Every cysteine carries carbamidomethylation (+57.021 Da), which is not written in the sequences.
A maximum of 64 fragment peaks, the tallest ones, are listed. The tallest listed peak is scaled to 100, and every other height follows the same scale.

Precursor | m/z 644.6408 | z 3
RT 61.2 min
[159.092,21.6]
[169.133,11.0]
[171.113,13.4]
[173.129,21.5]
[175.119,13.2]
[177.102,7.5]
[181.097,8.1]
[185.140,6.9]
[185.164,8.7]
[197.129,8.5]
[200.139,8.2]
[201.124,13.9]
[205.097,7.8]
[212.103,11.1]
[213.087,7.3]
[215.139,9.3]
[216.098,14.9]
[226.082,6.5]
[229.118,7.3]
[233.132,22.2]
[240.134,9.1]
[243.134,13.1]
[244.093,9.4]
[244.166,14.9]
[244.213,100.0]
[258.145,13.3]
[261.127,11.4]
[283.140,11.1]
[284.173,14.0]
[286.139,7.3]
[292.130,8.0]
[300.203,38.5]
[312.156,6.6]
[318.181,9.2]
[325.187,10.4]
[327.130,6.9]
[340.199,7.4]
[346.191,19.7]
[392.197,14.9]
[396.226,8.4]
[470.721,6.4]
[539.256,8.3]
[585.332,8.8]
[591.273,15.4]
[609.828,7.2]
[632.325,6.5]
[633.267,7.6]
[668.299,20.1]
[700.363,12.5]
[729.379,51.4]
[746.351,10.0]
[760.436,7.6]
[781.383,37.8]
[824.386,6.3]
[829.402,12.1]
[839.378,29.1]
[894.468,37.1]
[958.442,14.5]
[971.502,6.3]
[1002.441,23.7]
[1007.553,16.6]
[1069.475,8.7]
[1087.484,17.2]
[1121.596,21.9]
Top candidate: WEM[Oxidation]IGLVEEEDSTIHK, 90%
Elemental formula: C84H130N20O30S
Precursor error: +1.2 ppm
Share of listed intensity explained: 14%
Organism: Entamoeba histolytica
Precursor neutral mass: 1930.901 Da
Residues whose order the peaks leave open: W1-G5, S12-I14, H15-K16
Explained peaks:
mz,ion
284.173,y2 +HK
585.332,y5 +STI
700.363,y6 +D
829.402,y7 +E
958.442,y8 +E
1087.484,y9 +E
633.267,b5
746.351,b6 +L
470.721,y8-H2O++
1069.475,y9-H2O
159.092,immonium W
Probably co-isolated: APNLLLESYNR/2 at m/z 645.35, with y1 175.119, b3 283.140, y4 539.256, y5 668.299, y6 781.383, y7 894.468, y8 1007.553, y9 1121.596

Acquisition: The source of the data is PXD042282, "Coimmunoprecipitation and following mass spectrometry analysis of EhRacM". Species: Entamoeba histolytica HM-1:IMSS. The protease here was trypsin. Instrument = Orbitrap Fusion Lumos.